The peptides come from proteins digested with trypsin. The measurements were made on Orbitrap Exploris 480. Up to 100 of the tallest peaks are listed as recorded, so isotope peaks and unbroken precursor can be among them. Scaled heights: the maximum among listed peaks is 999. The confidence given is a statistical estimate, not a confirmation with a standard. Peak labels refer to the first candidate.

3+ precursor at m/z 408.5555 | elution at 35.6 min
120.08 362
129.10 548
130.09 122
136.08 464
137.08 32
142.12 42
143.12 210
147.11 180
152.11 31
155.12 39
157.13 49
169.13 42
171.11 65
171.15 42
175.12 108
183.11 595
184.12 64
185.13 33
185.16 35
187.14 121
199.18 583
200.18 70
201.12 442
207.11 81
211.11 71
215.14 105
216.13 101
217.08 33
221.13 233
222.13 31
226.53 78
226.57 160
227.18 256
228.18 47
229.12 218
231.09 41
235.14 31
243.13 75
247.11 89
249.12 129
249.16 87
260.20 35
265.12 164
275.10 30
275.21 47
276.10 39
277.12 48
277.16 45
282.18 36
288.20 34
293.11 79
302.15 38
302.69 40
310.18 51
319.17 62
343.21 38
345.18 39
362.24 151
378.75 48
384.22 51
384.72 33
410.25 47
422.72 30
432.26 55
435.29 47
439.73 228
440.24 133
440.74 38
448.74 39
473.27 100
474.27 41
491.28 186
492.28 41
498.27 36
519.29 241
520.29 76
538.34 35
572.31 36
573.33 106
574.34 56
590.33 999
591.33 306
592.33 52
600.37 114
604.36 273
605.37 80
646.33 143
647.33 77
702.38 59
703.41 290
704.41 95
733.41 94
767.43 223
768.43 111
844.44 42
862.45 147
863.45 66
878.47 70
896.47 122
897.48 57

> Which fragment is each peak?
147.11 is y1 +K | 275.21 is y2 +K | 362.24 is y3 +S | 491.28 is y4 +E | 604.36 is y5 +L | 302.69 is y5²⁺ | 767.43 is y6 +Y | 384.22 is y6²⁺ | 896.47 is y7 +E | 448.74 is y7²⁺ | 498.27 is y8²⁺ +V | 229.12 is b2 +EV | 129.10 is y1-H2O | 130.09 is y1-NH3 | 473.27 is y4-H2O | 878.47 is y7-H2O | 439.73 is y7-H2O²⁺ | 211.11 is b2-H2O | 310.18 is b3-H2O | 201.12 is a2 | 345.18 is int ESK | 136.08 is imm. Y | 137.08 is imm. Y 13C | 384.72 is y6²⁺ 13C | 440.24 is y7-H2O²⁺ 13C | 440.74 is y7-H2O²⁺ 13C2 | 474.27 is y4-H2O 13C | 492.28 is y4 13C | 605.37 is y5 13C | 768.43 is y6 13C | 897.48 is y7 13C

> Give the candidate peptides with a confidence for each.
EVVEYLESKK (99%)